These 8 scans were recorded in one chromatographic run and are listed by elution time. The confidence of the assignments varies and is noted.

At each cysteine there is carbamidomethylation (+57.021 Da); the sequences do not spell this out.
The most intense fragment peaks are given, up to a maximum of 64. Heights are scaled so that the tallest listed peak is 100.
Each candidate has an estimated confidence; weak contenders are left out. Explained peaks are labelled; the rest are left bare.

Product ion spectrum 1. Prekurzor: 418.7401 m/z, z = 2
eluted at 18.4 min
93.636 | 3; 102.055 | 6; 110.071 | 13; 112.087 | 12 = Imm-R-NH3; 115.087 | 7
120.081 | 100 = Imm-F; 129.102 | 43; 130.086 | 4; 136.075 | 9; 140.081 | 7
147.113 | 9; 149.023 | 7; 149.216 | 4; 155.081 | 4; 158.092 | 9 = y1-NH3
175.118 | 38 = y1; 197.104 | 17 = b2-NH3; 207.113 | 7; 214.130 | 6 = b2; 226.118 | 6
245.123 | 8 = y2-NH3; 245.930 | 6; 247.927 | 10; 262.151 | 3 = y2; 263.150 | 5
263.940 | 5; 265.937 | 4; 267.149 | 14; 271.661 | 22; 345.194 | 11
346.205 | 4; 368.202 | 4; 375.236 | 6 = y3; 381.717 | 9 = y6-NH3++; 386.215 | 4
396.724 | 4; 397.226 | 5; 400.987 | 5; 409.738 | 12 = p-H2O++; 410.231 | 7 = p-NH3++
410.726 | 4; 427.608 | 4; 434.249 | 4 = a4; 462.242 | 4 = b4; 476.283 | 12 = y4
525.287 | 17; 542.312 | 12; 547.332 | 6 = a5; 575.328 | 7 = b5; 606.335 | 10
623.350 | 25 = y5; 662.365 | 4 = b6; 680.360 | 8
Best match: GRFTISR [0.75]

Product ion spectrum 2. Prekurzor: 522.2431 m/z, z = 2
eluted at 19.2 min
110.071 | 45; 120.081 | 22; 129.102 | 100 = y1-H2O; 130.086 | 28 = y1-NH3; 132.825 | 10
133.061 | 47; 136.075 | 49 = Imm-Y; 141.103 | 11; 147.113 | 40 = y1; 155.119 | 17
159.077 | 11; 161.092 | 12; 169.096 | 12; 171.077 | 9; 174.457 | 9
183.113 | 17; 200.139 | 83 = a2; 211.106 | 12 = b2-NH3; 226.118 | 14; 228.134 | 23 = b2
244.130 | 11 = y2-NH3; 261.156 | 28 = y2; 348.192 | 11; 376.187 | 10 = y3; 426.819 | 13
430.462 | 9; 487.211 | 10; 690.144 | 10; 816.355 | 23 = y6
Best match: NLNYYDNK [0.70]

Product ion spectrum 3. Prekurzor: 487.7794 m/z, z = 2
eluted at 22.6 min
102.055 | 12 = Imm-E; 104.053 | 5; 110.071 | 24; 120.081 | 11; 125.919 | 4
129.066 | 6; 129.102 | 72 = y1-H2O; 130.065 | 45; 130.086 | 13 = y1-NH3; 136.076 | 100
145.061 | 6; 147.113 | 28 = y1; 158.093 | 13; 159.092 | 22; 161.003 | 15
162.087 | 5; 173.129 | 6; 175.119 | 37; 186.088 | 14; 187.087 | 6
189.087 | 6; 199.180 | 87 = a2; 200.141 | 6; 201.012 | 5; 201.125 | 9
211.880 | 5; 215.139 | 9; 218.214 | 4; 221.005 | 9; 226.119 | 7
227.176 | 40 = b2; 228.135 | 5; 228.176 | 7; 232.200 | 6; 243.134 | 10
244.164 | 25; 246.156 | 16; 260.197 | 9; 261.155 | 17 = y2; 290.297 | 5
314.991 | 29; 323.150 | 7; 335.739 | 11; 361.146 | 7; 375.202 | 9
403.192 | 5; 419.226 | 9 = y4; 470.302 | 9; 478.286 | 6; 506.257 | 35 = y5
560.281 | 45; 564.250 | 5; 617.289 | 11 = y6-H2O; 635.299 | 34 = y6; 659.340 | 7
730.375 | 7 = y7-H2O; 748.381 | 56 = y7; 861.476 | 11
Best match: LLIESGTNK [0.98]
Calculated mass: 973.5444 Da | Residues whose order the peaks leave open: G6-T7

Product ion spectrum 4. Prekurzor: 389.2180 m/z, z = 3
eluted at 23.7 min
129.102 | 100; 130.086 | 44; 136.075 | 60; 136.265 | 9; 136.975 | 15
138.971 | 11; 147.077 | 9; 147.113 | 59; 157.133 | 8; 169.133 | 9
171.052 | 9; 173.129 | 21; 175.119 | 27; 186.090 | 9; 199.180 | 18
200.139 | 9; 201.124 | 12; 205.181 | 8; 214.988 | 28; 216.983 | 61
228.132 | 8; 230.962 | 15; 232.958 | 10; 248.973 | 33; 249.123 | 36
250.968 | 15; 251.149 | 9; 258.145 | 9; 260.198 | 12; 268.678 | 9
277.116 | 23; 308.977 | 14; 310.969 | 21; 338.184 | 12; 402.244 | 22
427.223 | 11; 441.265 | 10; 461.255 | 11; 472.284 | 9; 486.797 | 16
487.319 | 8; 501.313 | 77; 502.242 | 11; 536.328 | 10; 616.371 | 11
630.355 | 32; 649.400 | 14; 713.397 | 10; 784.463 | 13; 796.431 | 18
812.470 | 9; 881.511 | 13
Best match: no reliable match

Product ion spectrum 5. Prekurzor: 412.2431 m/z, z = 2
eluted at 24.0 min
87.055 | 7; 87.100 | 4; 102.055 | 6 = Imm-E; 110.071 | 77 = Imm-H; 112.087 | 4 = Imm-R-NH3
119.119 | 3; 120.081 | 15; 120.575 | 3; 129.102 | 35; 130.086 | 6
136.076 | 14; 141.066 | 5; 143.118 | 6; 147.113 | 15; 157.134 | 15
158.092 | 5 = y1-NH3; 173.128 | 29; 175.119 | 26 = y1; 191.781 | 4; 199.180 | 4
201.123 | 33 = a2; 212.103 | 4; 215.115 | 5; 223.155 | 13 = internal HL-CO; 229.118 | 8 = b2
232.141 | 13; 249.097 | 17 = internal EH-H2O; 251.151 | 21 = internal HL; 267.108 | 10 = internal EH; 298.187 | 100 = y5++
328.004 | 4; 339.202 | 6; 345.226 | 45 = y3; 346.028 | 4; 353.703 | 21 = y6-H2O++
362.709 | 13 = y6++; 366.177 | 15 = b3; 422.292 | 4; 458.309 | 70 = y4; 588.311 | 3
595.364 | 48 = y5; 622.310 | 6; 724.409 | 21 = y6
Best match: VEHLAVR [0.75]

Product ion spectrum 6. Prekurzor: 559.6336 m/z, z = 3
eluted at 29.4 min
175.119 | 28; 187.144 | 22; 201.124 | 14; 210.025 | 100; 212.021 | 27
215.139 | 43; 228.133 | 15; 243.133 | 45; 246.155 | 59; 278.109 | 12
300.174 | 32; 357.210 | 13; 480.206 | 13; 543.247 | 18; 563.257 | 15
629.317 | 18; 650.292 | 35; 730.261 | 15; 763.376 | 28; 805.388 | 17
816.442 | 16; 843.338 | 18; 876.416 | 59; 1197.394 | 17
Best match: unidentified

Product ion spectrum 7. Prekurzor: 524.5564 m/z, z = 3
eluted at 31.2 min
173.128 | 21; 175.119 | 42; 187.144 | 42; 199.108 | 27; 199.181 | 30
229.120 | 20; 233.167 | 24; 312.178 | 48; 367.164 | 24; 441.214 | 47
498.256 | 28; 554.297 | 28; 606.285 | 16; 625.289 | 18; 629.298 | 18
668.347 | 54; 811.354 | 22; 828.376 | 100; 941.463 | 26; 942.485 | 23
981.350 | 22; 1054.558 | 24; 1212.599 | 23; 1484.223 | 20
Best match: unassigned

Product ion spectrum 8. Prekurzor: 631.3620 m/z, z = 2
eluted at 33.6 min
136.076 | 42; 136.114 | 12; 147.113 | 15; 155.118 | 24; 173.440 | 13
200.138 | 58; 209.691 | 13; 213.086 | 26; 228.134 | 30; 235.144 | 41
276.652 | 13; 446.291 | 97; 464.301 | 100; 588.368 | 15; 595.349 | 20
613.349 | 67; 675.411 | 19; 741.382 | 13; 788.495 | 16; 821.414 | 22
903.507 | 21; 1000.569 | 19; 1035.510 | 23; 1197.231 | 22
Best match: not identified

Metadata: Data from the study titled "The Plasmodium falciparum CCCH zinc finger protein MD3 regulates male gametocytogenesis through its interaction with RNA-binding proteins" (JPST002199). The study asks how the CCCH zinc finger protein MD3 controls male gametocyte development in Plasmodium falciparum. Proximity labelling (BioID) of MD3 in gametocytes, followed by mass spectrometry of the biotinylated proteins, was used to map its interaction network. Sample details: organism: Plasmodium falciparum. The proteins had been digested by trypsin. Fragmentation mode: HCD.